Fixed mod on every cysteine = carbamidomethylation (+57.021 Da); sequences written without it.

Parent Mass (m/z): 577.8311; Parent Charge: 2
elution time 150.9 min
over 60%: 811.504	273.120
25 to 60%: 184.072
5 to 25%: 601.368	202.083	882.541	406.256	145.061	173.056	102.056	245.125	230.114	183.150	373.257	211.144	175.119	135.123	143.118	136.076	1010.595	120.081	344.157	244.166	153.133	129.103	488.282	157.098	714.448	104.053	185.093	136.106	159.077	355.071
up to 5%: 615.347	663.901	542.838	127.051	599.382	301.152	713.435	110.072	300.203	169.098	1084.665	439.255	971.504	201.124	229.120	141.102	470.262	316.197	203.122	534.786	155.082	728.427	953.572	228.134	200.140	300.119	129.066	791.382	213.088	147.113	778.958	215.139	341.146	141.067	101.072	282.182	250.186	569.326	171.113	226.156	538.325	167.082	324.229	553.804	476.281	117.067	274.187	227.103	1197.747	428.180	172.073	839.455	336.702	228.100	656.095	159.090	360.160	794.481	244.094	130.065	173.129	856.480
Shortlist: {"(carb)-TGAAPIIDVVR": "near certain"}
Mods: carbamylation on the N-terminus; Elemental formula: C50H87N15O16; Precursor error: +1.8 ppm; Explained intensity: 62%; Backbone bonds with an ion: 10 of 10; Source protein: Large ribosomal subunit protein uL15 (RPL27A, P46776); Organism: Homo sapiens; Neutral mass: 1153.648 Da; Order taken from the database: none
Fragment annotation:
811.50: y7
273.12: b3
184.07: b2-H2O
601.37: y5
202.08: b2
882.54: y8
406.26: y7++
145.06: b1
245.13: a3
183.15: int PI-CO
373.26: y3
211.14: int PI
175.12: y1
1010.60: y10
344.16: b4
488.28: y4
714.45: y6
169.10: int AP
439.26: int PIID
201.12: int ID-CO
229.12: int ID
141.10: int AP-CO
953.57: y9
129.07: int GA
101.07: int GA-CO
282.18: int API
538.33: int PIIDV
324.23: int PII
117.07: a1
274.19: y2
794.48: y7-NH3

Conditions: Species of origin: Homo sapiens. Enzyme used for proteolysis: trypsin. For these spectra the fragmentation method was HCD.